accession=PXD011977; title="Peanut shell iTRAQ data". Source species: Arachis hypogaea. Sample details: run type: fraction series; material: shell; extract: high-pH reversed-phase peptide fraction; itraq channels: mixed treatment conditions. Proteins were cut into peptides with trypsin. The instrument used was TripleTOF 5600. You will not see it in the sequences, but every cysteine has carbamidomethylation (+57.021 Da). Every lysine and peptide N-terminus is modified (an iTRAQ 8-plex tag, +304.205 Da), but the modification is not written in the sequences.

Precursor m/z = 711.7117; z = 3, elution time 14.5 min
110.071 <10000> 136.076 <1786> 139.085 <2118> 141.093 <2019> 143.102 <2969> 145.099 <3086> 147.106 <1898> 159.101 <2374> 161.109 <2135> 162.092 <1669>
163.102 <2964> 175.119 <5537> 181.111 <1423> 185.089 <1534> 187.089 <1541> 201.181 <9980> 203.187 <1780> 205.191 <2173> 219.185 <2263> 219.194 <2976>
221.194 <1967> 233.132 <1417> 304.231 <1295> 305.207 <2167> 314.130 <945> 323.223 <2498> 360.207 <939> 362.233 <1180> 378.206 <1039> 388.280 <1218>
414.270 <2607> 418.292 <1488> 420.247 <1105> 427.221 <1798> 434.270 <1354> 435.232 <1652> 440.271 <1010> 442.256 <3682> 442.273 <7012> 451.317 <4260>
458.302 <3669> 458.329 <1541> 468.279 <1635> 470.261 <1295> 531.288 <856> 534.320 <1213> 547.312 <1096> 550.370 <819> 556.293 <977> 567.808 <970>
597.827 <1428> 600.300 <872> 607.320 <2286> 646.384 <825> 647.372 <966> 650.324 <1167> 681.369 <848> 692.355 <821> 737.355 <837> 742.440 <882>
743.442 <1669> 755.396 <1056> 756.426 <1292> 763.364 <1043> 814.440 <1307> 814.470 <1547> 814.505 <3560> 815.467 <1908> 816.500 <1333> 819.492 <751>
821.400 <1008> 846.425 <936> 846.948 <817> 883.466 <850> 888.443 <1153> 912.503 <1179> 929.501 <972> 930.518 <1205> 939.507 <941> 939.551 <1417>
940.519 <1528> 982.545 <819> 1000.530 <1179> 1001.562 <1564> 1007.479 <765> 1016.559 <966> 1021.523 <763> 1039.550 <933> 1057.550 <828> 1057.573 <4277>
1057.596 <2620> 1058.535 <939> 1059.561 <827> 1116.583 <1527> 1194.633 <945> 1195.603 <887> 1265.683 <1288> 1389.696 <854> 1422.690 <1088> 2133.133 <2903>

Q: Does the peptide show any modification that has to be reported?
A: Yes, the peptide bears deamidation on N10.

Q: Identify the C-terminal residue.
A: Residue: arginine (R).

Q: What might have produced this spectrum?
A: HPSELAHGAN(+0.98)AGLDIAVR
ID confidence: strong, 95%

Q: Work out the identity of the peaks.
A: 110.071 Imm-H, 175.119 y1, 378.206 b4++, 414.270 a1, 442.273 b1, 458.302 y4, 470.261 b6++, 681.369 y14-NH3++, 743.442 y7, 755.396 b4, 814.470 y8, 846.425 y17++, 929.501 y9, 939.507 b6, 982.545 y10-H2O, 1000.530 y10, 1039.550 y11-H2O, 1057.573 y11, 1194.633 y12, 1265.683 y13, 2133.133 precursor